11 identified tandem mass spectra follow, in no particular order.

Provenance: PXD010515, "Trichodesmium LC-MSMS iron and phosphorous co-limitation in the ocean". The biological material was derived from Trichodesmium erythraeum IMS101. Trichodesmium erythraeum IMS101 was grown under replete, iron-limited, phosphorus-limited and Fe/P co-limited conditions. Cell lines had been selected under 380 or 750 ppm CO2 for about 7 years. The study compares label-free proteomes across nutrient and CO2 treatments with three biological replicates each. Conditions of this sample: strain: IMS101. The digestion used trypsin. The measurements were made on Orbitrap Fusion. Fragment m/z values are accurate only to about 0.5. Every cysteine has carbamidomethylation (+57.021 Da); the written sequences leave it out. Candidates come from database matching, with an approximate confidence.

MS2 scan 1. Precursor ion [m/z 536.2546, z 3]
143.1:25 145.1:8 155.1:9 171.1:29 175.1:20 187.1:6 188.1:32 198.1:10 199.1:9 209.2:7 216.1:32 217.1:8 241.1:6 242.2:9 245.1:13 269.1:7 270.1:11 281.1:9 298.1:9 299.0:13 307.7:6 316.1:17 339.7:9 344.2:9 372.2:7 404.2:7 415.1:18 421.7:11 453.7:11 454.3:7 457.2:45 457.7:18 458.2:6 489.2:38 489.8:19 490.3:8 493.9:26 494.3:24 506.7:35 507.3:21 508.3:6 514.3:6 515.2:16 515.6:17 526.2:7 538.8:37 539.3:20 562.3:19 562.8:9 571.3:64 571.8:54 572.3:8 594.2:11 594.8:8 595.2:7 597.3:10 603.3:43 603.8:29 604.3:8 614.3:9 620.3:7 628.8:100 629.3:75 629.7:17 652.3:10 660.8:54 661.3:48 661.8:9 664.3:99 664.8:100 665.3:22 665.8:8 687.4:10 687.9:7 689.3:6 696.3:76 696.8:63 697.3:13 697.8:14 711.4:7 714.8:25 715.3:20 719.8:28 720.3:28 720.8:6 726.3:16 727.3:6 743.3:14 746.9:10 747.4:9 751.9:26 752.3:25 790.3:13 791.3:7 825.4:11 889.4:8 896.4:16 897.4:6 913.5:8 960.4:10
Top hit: NTADEVAVEAM(ox)RER
Reliability: 0.99
PTMs: oxidation on M11 | Calculated mass: 1605.7417 Da | Error: +0.2 ppm | Intensity explained: 21% | Cleavages seen: 9 of 13 | Observed mass: 1605.742 Da
Identified fragments: 175.1 y1, 188.1 a2, 198.1 b2-H2O, 216.1 b2, 269.1 b3-H2O, 270.1 b3-NH3, 404.2 y6 2+, 453.7 y7 2+, 489.2 y8 2+, 514.3 b5-NH3, 538.8 y9 2+, 603.3 y10 2+, 660.8 y11 2+, 696.3 y12 2+, 746.9 y13 2+, 790.3 y6-NH3, 791.3 y6-NH3 isotope, 889.4 y7-NH3

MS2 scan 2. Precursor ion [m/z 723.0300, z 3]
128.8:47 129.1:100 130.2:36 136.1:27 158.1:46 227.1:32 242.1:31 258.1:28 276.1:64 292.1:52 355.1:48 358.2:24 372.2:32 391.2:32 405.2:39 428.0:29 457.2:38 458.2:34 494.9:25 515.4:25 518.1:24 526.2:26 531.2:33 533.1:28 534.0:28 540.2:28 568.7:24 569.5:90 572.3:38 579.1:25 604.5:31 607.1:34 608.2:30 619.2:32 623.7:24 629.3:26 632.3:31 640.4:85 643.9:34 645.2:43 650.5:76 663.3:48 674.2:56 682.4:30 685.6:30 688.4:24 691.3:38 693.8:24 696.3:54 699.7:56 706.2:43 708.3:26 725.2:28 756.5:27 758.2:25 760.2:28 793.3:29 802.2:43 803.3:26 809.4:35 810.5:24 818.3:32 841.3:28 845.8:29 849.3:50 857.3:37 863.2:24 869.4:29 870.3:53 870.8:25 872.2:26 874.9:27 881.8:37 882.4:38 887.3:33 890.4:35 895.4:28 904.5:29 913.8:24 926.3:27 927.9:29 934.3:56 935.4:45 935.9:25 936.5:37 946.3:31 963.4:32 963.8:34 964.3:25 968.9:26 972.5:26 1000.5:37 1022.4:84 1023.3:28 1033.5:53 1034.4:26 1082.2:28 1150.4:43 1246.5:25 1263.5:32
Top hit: IKYQIEEIKNDSSEVDEK
Reliability: 0.99
PTMs: none | Calculated mass: 2166.0692 Da | Error: -0.5 ppm | Intensity explained: 22% | Cleavages seen: 12 of 17 | Observed mass: 2166.068 Da
Identified fragments: 136.1 immonium Y, 242.1 b2, 258.1 y2-H2O, 276.1 y2, 391.2 y3, 405.2 b3, 619.2 y5, 629.3 b5-NH3, 632.3 y11 2+, 685.6 y17 3+, 706.2 y6, 793.3 y7, 818.3 y14 2+, 882.4 y15 2+, 904.5 b7, 946.3 b16 2+, 963.8 y16 2+, 1022.4 y9, 1023.3 y9 isotope, 1150.4 y10, 1246.5 y11-NH3, 1263.5 y11

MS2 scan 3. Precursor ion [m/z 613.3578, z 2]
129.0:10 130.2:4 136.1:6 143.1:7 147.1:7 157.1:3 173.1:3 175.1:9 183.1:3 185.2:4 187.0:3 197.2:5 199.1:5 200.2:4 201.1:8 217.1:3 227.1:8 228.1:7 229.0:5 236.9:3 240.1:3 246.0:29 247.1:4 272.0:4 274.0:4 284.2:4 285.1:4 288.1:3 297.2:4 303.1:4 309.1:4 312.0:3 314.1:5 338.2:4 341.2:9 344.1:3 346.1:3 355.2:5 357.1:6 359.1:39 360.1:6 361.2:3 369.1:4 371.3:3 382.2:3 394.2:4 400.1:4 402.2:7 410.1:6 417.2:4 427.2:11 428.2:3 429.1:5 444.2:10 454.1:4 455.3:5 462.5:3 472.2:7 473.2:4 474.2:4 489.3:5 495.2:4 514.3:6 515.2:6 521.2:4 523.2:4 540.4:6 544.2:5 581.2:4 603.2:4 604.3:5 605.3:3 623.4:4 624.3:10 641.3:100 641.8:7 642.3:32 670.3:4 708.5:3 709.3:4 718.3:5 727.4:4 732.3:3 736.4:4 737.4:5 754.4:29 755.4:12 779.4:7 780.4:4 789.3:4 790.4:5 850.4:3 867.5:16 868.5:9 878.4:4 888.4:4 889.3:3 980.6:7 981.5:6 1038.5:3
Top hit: MNLLIPAAGIGR
Reliability: 0.99
PTMs: none | Calculated mass: 1224.7013 Da | Error: -0.2 ppm | Intensity explained: 44% | Cleavages seen: 7 of 11 | Observed mass: 1224.701 Da
Identified fragments: 157.1 y1-H2O, 175.1 y1, 246.0 b2, 341.2 b3-H2O, 359.1 b3, 360.1 b3 isotope, 402.2 y4, 444.2 a4, 472.2 b4, 473.2 y5, 624.3 y7-NH3, 641.3 y7, 737.4 y8-NH3, 754.4 y8, 755.4 y8 isotope, 867.5 y9, 868.5 y9 isotope, 980.6 y10

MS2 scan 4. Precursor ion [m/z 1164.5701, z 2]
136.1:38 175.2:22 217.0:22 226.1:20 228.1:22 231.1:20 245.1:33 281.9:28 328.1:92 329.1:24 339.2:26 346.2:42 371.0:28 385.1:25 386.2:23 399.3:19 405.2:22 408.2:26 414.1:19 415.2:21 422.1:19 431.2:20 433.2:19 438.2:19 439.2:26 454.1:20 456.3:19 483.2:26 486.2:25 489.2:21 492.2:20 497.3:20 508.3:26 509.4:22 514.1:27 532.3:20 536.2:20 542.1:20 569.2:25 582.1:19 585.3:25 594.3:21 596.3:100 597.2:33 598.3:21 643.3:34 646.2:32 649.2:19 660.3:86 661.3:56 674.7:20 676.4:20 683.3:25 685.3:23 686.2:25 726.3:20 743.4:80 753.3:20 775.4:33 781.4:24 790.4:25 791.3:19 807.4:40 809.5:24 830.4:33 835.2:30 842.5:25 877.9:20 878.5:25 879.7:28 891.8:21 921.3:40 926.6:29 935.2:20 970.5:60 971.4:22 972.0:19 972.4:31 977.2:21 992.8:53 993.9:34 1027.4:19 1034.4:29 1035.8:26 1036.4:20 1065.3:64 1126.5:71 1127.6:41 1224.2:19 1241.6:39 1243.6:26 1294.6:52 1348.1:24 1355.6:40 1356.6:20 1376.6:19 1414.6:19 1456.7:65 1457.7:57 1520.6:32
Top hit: GEYPFTITNDGVNIFPLGAM(ox)R
Reliability: 0.90
PTMs: oxidation on M20 | Calculated mass: 2327.1256 Da | Error: +0.0 ppm | Intensity explained: 15% | Cleavages seen: 7 of 20 | Observed mass: 2327.126 Da
Identified fragments: 136.1 immonium Y, 175.2 y1, 433.2 y4-NH3, 594.3 b5, 596.3 y11 2+, 660.3 y6, 790.4 b7-H2O or y7-NH3, 807.4 y7, 1034.4 y9, 1294.6 b12, 1520.6 y14

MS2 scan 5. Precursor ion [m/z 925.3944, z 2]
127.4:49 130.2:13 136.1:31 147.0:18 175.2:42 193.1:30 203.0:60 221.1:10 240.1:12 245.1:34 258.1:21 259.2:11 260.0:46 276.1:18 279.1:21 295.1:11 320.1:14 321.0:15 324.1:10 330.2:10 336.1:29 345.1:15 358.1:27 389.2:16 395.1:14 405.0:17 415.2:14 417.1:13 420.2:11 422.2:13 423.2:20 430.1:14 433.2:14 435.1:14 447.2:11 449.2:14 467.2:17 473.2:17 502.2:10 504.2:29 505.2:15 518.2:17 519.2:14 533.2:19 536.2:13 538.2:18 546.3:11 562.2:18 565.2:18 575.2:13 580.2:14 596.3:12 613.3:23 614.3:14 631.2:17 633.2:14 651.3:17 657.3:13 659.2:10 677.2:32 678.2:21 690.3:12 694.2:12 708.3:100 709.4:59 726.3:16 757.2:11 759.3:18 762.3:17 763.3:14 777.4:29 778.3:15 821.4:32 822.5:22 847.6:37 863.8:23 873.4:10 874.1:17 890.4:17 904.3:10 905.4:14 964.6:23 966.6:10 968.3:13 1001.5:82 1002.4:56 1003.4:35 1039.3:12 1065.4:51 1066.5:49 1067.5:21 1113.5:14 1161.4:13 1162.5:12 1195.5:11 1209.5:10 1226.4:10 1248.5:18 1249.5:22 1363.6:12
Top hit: AMGYDSCPM(ox)IGFDIEK
Reliability: 0.99
PTMs: oxidation on M9 | Calculated mass: 1848.7732 Da | Error: +0.5 ppm | Intensity explained: 33% | Cleavages seen: 14 of 15 | Observed mass: 1848.774 Da
Identified fragments: 136.1 immonium Y, 147.0 y1, 175.2 a2, 203.0 b2, 258.1 y2-H2O, 260.0 b3, 276.1 y2, 389.2 y3, 395.1 a4, 405.0 b4-H2O, 423.2 b4, 504.2 y4, 533.2 y9 2+, 538.2 b5, 613.3 y10 2+, 633.2 y5-H2O, 651.3 y5, 690.3 y6-H2O, 708.3 y6, 709.4 y6 isotope, 757.2 a7, 821.4 y7, 968.3 y8, 1065.4 y9

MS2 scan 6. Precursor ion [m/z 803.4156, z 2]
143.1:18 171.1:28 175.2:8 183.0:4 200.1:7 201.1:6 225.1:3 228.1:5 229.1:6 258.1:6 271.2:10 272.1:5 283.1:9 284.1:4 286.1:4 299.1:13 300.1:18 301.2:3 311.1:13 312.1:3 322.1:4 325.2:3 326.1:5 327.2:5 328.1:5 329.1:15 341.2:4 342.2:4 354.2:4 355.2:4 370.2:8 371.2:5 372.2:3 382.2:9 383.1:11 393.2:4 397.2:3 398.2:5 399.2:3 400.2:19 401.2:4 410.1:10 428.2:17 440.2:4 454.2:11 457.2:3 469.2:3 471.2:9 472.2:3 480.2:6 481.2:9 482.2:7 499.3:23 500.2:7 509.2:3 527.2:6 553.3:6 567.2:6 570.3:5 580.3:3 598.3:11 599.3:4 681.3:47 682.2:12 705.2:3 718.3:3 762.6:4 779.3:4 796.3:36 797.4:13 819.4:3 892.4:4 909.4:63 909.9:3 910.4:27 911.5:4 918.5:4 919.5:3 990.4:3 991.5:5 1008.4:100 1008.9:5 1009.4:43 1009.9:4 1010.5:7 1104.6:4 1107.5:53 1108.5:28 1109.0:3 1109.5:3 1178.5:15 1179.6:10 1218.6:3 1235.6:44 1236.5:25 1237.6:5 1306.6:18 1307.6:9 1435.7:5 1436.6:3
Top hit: AVEAGAVVIDNSSAFR
Reliability: 0.99
PTMs: none | Calculated mass: 1604.8158 Da | Error: +0.5 ppm | Intensity explained: 64% | Cleavages seen: 14 of 15 | Observed mass: 1604.817 Da
Identified fragments: 143.1 a2, 171.1 b2, 175.2 y1, 283.1 b3-NH3, 300.1 b3, 322.1 y2, 393.2 y3, 400.2 a5, 410.1 b5-H2O, 428.2 b5, 471.2 a6, 480.2 y4, 481.2 b6-H2O, 499.3 b6, 500.2 b6 isotope, 567.2 y5, 570.3 a7, 580.3 b7-H2O, 598.3 b7, 599.3 b7 isotope, 681.3 y6, 682.2 y6 isotope, 718.3 y14 2+, 779.3 y7-NH3, 796.3 y7, 797.4 y7 isotope, 892.4 y8-NH3, 909.4 y8, 990.4 y9-H2O, 991.5 y9-NH3, 1008.4 y9, 1107.5 y10, 1178.5 y11, 1179.6 y11 isotope, 1218.6 y12-NH3, 1235.6 y12, 1236.5 y12 isotope, 1306.6 y13, 1307.6 y13 isotope, 1435.7 y14, 1436.6 y14 isotope

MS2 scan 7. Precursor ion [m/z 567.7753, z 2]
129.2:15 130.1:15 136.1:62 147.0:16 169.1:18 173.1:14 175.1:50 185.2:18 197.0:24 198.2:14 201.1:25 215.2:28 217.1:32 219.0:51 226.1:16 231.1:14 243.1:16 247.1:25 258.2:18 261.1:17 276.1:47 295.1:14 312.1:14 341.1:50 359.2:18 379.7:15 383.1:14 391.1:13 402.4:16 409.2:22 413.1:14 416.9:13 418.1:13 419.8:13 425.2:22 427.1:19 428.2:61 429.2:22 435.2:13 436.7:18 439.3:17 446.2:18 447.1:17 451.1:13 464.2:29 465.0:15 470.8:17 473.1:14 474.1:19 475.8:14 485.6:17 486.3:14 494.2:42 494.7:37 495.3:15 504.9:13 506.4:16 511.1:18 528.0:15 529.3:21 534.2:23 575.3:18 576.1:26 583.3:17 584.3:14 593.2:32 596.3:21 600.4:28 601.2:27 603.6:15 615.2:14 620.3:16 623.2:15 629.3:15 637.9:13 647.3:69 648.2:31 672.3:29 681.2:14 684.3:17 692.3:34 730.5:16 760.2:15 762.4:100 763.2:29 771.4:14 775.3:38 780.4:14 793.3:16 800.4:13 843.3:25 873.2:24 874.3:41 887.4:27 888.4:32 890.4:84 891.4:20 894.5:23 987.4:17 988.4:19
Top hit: FPQDLEETR
Reliability: 0.99
PTMs: none | Calculated mass: 1133.5353 Da | Error: +0.7 ppm | Intensity explained: 25% | Cleavages seen: 7 of 8 | Observed mass: 1133.536 Da
Identified fragments: 175.1 y1, 217.1 a2, 258.2 y2-H2O, 276.1 y2, 494.2 y8 2+, 534.2 y4, 583.3 b5-H2O, 629.3 y5-H2O, 647.3 y5, 648.2 y5 isotope, 762.4 y6, 763.2 y6 isotope, 890.4 y7, 891.4 y7 isotope, 987.4 y8

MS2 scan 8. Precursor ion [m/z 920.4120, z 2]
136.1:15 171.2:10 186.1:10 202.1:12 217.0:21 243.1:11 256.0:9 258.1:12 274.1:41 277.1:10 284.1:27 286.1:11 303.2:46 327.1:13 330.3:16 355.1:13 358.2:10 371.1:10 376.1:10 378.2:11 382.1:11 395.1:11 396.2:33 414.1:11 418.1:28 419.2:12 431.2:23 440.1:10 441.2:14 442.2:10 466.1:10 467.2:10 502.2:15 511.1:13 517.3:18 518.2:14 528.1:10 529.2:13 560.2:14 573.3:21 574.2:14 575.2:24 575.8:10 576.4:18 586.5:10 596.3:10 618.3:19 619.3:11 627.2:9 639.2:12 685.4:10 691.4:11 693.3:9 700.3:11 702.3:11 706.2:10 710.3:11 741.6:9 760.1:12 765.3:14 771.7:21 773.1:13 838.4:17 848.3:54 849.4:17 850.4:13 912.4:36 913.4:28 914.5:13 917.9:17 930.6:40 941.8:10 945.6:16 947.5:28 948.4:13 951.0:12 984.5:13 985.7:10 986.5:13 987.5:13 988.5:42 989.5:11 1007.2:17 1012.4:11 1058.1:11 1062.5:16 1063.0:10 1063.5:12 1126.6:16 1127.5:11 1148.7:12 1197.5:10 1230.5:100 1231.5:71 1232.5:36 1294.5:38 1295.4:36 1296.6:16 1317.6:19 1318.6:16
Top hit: SEGANSPADVFM(ox)TVDAGR
Reliability: 0.99
PTMs: oxidation on M12 | Calculated mass: 1838.8105 Da | Error: -0.6 ppm | Intensity explained: 25% | Cleavages seen: 12 of 17 | Observed mass: 1838.809 Da
Identified fragments: 217.0 b2, 256.0 b3-H2O, 274.1 b3, 286.1 y3-NH3, 303.2 y3, 327.1 b4-H2O, 418.1 y4, 431.2 a5, 441.2 b5-H2O, 517.3 y5, 528.1 b6-H2O, 529.2 b6-NH3, 618.3 y6, 691.4 y13 2+, 765.3 y7, 912.4 y8, 1126.6 y10, 1127.5 y10 isotope, 1197.5 y11, 1294.5 y12, 1295.4 y12 isotope

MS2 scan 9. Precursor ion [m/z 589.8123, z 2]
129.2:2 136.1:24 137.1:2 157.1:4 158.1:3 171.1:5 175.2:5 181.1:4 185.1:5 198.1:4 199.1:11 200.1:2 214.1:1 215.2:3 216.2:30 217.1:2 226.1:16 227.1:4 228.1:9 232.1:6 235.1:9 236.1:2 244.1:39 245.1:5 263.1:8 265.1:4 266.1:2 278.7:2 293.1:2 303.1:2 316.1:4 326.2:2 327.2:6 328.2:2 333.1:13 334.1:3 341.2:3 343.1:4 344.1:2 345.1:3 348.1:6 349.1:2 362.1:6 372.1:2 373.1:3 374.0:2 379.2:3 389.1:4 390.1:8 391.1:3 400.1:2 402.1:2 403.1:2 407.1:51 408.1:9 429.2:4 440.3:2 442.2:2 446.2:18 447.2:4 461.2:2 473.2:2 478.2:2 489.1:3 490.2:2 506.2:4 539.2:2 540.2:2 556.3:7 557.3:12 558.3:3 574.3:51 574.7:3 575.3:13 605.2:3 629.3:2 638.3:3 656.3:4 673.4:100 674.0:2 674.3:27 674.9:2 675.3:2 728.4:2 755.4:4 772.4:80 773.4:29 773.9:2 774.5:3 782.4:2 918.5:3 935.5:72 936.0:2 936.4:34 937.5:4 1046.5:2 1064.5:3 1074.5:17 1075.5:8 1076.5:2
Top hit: NEYVVQITGR
Reliability: 0.99
PTMs: none | Calculated mass: 1177.6091 Da | Error: +0.8 ppm | Intensity explained: 68% | Cleavages seen: 9 of 9 | Observed mass: 1177.610 Da
Identified fragments: 136.1 immonium Y, 157.1 y1-H2O, 175.2 y1, 215.2 y2-NH3, 216.2 a2, 226.1 b2-H2O, 232.1 y2, 244.1 b2, 316.1 y3-NH3, 333.1 y3, 379.2 a3, 389.1 b3-H2O, 390.1 b3-NH3, 407.1 b3, 408.1 b3 isotope, 429.2 y4-NH3, 446.2 y4, 447.2 y4 isotope, 489.1 b4-NH3, 506.2 b4, 556.3 y5-H2O, 557.3 y5-NH3, 558.3 y5-NH3 isotope, 574.3 y5, 605.2 b5, 656.3 y6-NH3, 673.4 y6, 755.4 y7-NH3, 772.4 y7, 773.4 y7 isotope, 918.5 y8-NH3, 935.5 y8, 1064.5 y9

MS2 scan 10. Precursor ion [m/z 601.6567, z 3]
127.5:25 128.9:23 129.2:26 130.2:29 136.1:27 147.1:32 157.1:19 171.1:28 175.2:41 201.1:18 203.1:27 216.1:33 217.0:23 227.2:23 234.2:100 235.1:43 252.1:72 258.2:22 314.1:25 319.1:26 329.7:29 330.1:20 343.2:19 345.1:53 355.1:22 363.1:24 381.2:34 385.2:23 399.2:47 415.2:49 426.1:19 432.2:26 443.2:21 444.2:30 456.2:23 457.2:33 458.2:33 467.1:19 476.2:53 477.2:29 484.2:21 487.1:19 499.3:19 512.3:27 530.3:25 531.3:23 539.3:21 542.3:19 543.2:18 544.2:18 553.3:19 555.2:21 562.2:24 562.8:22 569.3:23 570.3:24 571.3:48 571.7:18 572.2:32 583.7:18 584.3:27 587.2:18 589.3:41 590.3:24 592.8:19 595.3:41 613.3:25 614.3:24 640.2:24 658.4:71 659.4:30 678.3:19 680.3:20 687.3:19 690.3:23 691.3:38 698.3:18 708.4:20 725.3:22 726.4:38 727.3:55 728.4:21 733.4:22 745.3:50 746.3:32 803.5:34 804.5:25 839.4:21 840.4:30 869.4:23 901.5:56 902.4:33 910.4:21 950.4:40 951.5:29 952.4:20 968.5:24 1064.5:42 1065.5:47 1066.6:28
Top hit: AMAVDTSILGVSPEIATK
Reliability: 0.90
PTMs: none | Calculated mass: 1801.9496 Da | Error: -0.7 ppm | Intensity explained: 16% | Cleavages seen: 8 of 17 | Observed mass: 1801.948 Da
Identified fragments: 147.1 y1, 175.2 a2, 203.1 b2, 319.1 y3, 355.1 b4-H2O, 432.2 y4, 571.3 b6-H2O, 589.3 b6, 658.4 y6, 659.4 y6 isotope, 745.3 y7, 901.5 y9

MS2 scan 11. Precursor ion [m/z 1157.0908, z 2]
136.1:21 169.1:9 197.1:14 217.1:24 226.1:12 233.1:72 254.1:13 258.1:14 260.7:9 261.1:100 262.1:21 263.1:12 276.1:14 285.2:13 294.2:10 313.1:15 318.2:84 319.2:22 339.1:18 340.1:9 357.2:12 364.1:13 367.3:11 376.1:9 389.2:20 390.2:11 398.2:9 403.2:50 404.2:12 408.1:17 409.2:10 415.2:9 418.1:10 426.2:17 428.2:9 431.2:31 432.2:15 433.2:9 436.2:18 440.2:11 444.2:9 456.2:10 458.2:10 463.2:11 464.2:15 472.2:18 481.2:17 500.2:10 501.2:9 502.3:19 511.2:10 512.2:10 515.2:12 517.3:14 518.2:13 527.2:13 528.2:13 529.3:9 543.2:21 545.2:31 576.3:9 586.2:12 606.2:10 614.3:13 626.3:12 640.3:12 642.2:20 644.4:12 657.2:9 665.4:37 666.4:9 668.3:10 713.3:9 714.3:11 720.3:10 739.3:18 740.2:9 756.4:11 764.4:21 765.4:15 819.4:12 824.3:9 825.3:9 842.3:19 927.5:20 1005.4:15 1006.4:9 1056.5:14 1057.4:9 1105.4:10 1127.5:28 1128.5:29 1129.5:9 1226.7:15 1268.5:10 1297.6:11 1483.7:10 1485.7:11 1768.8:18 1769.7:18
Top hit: M(ox)LGINPSTGEAVAEYVYLLEK
Reliability: 0.99
PTMs: oxidation on M1 | Calculated mass: 2312.1610 Da | Error: +2.6 ppm | Intensity explained: 44% | Cleavages seen: 16 of 20 | Observed mass: 2312.167 Da
Identified fragments: 136.1 immonium Y, 233.1 a2, 258.1 y2-H2O, 261.1 b2, 276.1 y2, 318.2 b3, 389.2 y3, 403.2 a4, 431.2 b4, 502.3 y4, 517.3 a5, 527.2 b5-H2O, 545.2 b5, 614.3 a6, 642.2 b6, 665.4 y5, 666.4 y5 isotope, 764.4 y6, 927.5 y7, 1056.5 y8, 1057.4 y8 isotope, 1127.5 y9, 1226.7 y10, 1297.6 y11, 1483.7 y13, 1768.8 y16, 1769.7 y16 isotope